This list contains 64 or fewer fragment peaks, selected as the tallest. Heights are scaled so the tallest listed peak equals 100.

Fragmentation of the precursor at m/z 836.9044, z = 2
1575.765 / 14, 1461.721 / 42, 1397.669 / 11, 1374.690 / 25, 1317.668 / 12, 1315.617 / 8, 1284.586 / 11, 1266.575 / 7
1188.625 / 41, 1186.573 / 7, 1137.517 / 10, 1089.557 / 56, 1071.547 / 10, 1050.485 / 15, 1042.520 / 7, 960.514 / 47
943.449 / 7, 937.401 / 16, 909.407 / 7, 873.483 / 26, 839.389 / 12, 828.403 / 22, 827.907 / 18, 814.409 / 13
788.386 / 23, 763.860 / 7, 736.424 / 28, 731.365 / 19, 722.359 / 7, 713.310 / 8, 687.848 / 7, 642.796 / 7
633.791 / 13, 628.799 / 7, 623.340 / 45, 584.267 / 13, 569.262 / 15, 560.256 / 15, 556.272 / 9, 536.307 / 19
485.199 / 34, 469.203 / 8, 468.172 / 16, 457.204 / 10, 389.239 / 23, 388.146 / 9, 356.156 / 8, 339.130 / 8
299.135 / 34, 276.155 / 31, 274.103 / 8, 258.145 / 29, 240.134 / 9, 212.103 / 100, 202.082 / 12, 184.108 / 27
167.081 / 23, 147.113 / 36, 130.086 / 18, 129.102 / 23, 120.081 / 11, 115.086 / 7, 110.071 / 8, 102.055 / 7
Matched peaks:
m/z 102.055: imm E
m/z 110.071: imm H
m/z 120.081: imm F
m/z 129.102: y1-H2O
m/z 130.086: y1-NH3
m/z 147.113: y1
m/z 184.108: a2
m/z 202.082: internal NS
m/z 212.103: b2
m/z 258.145: y2-H2O
m/z 274.103: internal SGE
m/z 276.155: y2
m/z 299.135: b3
m/z 339.130: b4-NH3
m/z 356.156: b4
m/z 388.146: internal NSGE
m/z 389.239: y3
m/z 457.204: a5
m/z 468.172: b5-NH3
m/z 469.203: b9++
m/z 485.199: b5
m/z 536.307: y4
m/z 556.272: a6
m/z 560.256: b11-H2O++
m/z 569.262: b11++
m/z 584.267: b6
m/z 623.340: y5
m/z 633.791: b12-H2O++
m/z 642.796: b12++
m/z 687.848: y12++
m/z 713.310: b7
m/z 722.359: y13-H2O++
m/z 731.365: y13++
m/z 736.424: y6
m/z 763.860: b14++
m/z 788.386: y14++
m/z 827.907: prec-H2O++
m/z 828.403: prec-NH3++
m/z 873.483: y7
m/z 909.407: a9
m/z 937.401: b9
m/z 960.514: y8
m/z 1050.485: b10
m/z 1071.547: y9-H2O
m/z 1089.557: y9
m/z 1137.517: b11
m/z 1188.625: y10
m/z 1266.575: b12-H2O
m/z 1284.586: b12
m/z 1317.668: y11
m/z 1374.690: y12
m/z 1397.669: b13
m/z 1461.721: y13
m/z 1575.765: y14
Peptide: PNSGEVESHLSFLEK [0.90]
PTMs: none | Formula: C73H113N19O26 | Precursor error: -9.7 ppm | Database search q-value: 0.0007 | Source protein: Apolipoprotein A-IV (Apoa4, P06728) | Location: 331-345 | Precursor neutral mass: 1671.794 Da | Order taken from the database: none

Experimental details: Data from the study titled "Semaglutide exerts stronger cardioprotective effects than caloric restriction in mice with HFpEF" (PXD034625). Sample species: Mus musculus. Conditions of this sample: material: blood plasma. The proteins underwent trypsin digestion. MS/MS fragmentation: HCD.